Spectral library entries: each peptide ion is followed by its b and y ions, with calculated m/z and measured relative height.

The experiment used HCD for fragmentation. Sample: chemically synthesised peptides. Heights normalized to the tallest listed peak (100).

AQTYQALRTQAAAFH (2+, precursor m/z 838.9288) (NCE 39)
[156.0768,100] [y1]; [200.1030,21] [b2]; [301.1506,11] [b3]; [303.1452,16] [y2]; [374.1823,4] [y3]; [445.2194,2] [y4]; [464.2140,3] [b4]; [516.2565,1] [y5];
[592.2725,1] [b5]; [663.3097,2] [b6]; [901.4639,1] [y8]; [932.4948,2] [b8]; [1033.5425,2] [b9]; [1085.5851,2] [y10]; [1161.6011,1] [b10]; [1213.6437,2] [y11];
[1232.6382,2] [b11]; [1303.6753,2] [b12]; [1374.7124,2] [b13]; [1376.7069,2] [y12]; [1477.7546,2] [y13]; [1521.7809,1] [b14]

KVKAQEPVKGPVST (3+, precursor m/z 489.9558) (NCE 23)
[120.0655,37] [y1]; [207.0975,42] [y2]; [342.7056,11] [b6 2+]; [392.7318,16] [y8 2+]; [631.3850,100] [b12 2+]; [670.3826,11] [y13 2+]; [674.9010,63] [b13 2+]; [684.4039,16] [b6];
[784.4564,16] [y8]

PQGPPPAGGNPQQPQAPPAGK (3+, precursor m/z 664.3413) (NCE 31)
[147.1128,6] [y1]; [204.1343,14] [y2]; [226.1186,52] [b2]; [283.1401,5] [b3]; [372.2242,8] [y4]; [383.2163,19] [y8 2+]; [469.2769,100] [y5]; [477.2456,15] [b5];
[540.3140,23] [y6]; [559.8013,24] [y11 2+]; [645.3355,8] [b7]; [702.3569,5] [b8]; [759.3784,14] [b9]; [765.4254,100] [y8]; [873.4213,59] [b10]; [893.4839,5] [y9];
[1118.5953,13] [y11]; [1226.5913,6] [b13]